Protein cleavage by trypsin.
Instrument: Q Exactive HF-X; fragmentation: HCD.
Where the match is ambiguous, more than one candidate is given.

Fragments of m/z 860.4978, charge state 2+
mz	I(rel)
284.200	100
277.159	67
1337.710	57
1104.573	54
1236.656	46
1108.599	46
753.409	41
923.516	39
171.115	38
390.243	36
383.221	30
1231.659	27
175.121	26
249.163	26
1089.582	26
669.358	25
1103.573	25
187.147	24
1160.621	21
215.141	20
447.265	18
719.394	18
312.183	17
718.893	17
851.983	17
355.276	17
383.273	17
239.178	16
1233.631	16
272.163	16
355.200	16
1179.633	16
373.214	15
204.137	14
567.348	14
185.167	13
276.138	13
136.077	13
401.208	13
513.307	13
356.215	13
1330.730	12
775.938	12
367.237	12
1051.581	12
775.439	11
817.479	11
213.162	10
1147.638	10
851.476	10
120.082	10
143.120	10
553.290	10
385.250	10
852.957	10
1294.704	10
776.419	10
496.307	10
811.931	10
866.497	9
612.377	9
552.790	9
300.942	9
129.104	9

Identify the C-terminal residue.
That is arginine (R).

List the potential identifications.
VALVTGAGQGIGEAIAHR [probable, 90%]

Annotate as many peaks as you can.
a2 143.12, b2 171.12, y1 175.12, LV-CO internal 185.17, LV internal 213.16, b3 284.20, y2 312.18, a4 355.28, y3 383.22, b4 383.27, ALVT internal 385.25, y4 496.31, y5 567.35, b7 612.38, y14(2+) 669.36, y15(2+) 718.89, y15(2+) isotope 719.39, y7 753.41, y16(2+) 775.44, y16(2+) isotope 775.94, precursor-H2O(2+) 851.48, precursor-NH3(2+) 851.98, y8 866.50, y9 923.52, y10 1051.58, y11 1108.60, y12 1179.63, y13 1236.66, y14 1337.71

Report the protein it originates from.
diacetyl reductase [(S)-acetoin forming] (KII88_05215, A0AB35FZA3, Leuconostoc gelidum), residues 4 to 21 (shared; other genes: 1).

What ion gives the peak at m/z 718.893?
The peak at m/z 718.893 is y15(2+): the last 15 residues (VTGAGQGIGEAIAHR), charge 2+.